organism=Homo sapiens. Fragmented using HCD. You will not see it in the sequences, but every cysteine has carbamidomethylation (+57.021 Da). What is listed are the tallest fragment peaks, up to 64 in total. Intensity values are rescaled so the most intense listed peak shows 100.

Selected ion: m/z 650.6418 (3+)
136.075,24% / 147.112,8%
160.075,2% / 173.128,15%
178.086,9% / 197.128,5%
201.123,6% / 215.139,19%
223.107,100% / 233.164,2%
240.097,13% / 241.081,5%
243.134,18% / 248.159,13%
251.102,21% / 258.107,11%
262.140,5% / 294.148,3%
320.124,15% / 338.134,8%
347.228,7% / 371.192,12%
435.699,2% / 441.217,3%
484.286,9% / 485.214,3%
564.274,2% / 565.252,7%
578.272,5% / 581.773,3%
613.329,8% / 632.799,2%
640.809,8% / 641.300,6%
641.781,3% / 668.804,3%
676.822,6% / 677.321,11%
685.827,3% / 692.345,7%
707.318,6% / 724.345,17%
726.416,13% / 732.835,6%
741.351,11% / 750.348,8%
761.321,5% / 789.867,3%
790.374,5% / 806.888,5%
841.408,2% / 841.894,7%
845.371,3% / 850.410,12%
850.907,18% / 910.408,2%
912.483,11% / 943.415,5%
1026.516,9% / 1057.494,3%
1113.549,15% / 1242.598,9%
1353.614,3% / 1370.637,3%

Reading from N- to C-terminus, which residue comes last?
Lysine, symbol K.

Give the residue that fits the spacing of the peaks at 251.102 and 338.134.
The match is serine (S): gap 87.032, residue mass 87.032.

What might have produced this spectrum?
#1 SYSLEQESNGEIEHVTK (very high)

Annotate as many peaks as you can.
136.075 [immonium Y], 147.112 [y1], 173.128 [internal SL-CO], 201.123 [internal SL], 223.107 [a2], 240.097 [internal EQ-H2O], 248.159 [y2], 251.102 [b2], 258.107 [internal EQ], 320.124 [b3-H2O], 338.134 [b3], 347.228 [y3], 484.286 [y4], 613.329 [y5], 676.822 [y12-H2O^2], 677.321 [y12-NH3^2], 685.827 [y12^2], 726.416 [y6], 741.351 [y13-H2O^2], 750.348 [y13^2], 806.888 [y14^2], 841.408 [y15-H2O^2], 841.894 [y15-NH3^2], 850.410 [y15^2], 850.907 [y15^2+i], 912.483 [y8], 1026.516 [y9], 1113.549 [y10], 1242.598 [y11], 1353.614 [y12-NH3], 1370.637 [y12]
Likely co-fragmented peptide: LEQMPSKEDAIEHFM[+15.9949]K/3 at m/z 650.31, with 243.134 [b2], 294.148 [y2], 371.192 [b3], 441.217 [y3], 578.272 [y4], 707.318 [y5]